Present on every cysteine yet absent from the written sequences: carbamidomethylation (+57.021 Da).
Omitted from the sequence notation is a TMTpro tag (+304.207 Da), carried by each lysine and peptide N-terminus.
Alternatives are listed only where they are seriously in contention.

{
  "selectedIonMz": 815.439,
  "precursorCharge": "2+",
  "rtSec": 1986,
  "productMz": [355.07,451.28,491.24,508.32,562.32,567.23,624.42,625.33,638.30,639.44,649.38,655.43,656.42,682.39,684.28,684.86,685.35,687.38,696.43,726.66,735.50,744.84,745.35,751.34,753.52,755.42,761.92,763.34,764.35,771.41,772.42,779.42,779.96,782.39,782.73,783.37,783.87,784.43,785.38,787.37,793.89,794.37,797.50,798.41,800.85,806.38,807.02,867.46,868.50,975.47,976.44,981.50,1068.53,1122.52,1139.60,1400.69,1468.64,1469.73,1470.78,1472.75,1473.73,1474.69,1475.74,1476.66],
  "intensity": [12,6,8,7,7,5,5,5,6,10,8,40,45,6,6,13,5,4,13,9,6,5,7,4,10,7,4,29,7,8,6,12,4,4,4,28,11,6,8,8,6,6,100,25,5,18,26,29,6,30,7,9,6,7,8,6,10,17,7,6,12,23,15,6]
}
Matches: {"GEASNPDFGK": "99%"}
Modifications: only the fixed ones
Chemical formula: C59[13C]14H114N14[15N]4O23
Calculated monoisotopic mass: 1628.8655 Da
Explained intensity: 29%
From protein: Solute carrier organic anion transporter family member 4A1 (SLCO4A1, Q96BD0)
Protein's organism: Homo sapiens
Measured neutral mass: 1628.863 Da
Ions assigned: y3 (655.43) | b7 (975.47) | b5 (763.34) | y5 (867.46) | prec-H2O 2+ (806.38) | y6 (981.50) | y8 (1139.60) | b4 (649.38) | b7 M+1 (976.44) | y2 (508.32) | b5-H2O (745.35) | b3 (562.32) | b5 M+1 (764.35) | y5 M+1 (868.50) | y3-NH3 (638.30) | y7 (1068.53) | y1 (451.28)

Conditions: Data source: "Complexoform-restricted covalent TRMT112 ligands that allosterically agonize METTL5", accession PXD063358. Sample organism: Homo sapiens. Sample details: strain: Ramos; material: cells; extract: streptavidin enrichment of probe-labelled proteins (protein-directed ABPP); method: TMT multiplex, MS3, Orbitrap; multiplexed conditions: DMSO or competitors FWG-1A, FWG-1B, FWG-2A, FWG-2B (50 µM, 3 h) followed by alkyne probes FWG-3A, FWG-3B, FWG-4A, FWG-4B (10 µM, 1 h); fraction: 06. The proteins underwent trypsin digestion. Method used for fragmentation: CID. Fragment masses are of low resolution, good to about 0.5 m/z.